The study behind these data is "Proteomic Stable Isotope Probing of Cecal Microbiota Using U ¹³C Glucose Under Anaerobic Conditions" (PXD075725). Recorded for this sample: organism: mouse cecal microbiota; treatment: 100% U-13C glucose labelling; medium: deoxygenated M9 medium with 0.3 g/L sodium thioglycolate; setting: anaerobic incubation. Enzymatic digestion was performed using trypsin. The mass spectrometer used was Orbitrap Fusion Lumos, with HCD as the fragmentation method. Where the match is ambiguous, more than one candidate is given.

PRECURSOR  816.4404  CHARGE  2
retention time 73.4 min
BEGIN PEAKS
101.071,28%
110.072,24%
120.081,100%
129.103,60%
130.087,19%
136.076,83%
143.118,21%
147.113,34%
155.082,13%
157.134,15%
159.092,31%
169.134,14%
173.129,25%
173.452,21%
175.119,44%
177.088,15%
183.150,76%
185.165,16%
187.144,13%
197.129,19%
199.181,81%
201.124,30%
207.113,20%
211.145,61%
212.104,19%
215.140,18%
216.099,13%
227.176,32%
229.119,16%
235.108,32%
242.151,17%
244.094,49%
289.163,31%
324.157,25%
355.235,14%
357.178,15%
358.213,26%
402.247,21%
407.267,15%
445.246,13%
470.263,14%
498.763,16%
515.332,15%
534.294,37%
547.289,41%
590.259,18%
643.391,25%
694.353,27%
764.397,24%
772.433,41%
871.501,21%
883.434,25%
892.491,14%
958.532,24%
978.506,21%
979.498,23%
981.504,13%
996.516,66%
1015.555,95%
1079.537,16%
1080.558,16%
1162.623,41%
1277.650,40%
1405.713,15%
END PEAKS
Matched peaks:
101.071,imm Q
120.081,imm F
175.119,y1+
199.181,a2+
227.176,b2+
289.163,y2+
355.235,b3+
357.178,int(IQD)
402.247,y3+
470.263,b4+
515.332,y4+
643.391,y5+
694.353,y12-H2O++
772.433,y6+
871.501,y7+
958.532,y8+
1015.555,y9+
1162.623,y10+
1277.650,y11+
1405.713,y12+
Top candidate: LIQDFGSVEQLLNR, probability 0.99
Modified residues: none | Chemical formula: C72H118N20O23 | Calculated mass: 1630.8679 Da | Precursor mass error: -1.0 ppm | Explained intensity: 38% | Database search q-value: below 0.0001 | Neutral mass: 1630.866 Da | Residues the ladder does not order: none